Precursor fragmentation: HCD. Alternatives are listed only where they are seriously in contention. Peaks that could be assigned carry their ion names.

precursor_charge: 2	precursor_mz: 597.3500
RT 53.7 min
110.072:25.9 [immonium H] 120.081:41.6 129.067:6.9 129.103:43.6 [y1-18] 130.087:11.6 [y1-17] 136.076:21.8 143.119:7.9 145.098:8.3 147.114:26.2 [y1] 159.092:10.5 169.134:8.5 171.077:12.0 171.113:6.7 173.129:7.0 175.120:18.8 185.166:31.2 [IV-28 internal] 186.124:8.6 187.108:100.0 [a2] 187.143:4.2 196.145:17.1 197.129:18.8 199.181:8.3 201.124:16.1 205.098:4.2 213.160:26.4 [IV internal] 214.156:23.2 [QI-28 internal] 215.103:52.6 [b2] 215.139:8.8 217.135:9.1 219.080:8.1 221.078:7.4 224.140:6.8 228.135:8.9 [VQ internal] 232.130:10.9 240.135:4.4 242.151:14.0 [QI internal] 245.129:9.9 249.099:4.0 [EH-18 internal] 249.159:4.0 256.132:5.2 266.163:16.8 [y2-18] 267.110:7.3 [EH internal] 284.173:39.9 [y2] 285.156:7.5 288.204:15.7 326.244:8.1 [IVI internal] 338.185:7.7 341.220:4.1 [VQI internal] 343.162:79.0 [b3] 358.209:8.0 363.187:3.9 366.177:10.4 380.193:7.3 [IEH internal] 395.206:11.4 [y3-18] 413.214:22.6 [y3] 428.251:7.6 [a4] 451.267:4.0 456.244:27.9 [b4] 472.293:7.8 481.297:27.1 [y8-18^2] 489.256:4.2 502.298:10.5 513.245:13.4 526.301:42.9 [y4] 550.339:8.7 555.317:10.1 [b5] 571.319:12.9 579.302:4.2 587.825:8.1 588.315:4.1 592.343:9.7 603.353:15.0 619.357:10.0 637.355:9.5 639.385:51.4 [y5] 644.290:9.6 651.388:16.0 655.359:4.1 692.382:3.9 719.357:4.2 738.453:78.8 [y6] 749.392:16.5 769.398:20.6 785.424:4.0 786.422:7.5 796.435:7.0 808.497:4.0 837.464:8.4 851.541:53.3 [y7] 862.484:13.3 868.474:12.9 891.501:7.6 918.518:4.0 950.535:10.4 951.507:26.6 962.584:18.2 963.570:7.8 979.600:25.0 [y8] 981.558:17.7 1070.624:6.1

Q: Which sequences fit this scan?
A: DVQIVIIEHK
Posterior probability: 0.99
Could also be: -

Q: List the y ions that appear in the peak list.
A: y1, y2, y3, y4, y5, y6, y7 and y8.

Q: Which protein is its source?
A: Eukaryotic peptide chain release factor GTP-binding subunit ERF3B (GSPT2, Q8IYD1), residues 523 to 532.